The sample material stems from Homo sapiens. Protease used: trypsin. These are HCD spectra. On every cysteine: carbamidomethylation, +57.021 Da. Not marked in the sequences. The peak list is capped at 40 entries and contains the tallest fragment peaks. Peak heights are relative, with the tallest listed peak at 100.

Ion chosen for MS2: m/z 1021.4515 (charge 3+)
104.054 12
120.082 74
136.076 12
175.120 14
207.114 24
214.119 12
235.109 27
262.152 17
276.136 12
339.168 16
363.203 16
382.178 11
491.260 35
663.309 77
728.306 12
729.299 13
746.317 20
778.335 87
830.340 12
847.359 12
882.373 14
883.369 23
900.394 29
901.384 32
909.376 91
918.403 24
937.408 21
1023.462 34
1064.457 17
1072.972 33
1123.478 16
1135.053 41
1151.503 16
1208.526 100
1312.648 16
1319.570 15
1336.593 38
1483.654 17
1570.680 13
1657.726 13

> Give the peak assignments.
M immonium = 104.054, F immonium = 120.082, Y immonium = 136.076, y1 = 175.120, a2 = 207.114, b2 = 235.109, y2 = 262.152, int(FQ) = 276.136, y3 = 363.203, b3 = 382.178, y4 = 491.260, y6 = 663.309, b6-H2O = 728.306, b6 = 746.317, y7 = 778.335, b7-NH3 = 830.340, b7 = 847.359, b8-H2O = 900.394, b8-NH3 = 901.384, y8 = 909.376, b8 = 918.403, y20-NH3++ = 1064.457, y20++ = 1072.972, y10 = 1151.503, y11 = 1208.526, y12-NH3 = 1319.570, y12 = 1336.593, y13 = 1483.654, y14 = 1570.680, y15 = 1657.726

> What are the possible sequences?
* SFFSNYTAPSATMSSFQGELMDGDQTSR (99%)

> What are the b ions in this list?
b2, b3, b6, b7 and b8.

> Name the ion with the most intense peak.
The peak at m/z 1208.526 is the ion y11, which here means the last 11 residues (GELMDGDQTSR), charge 1+.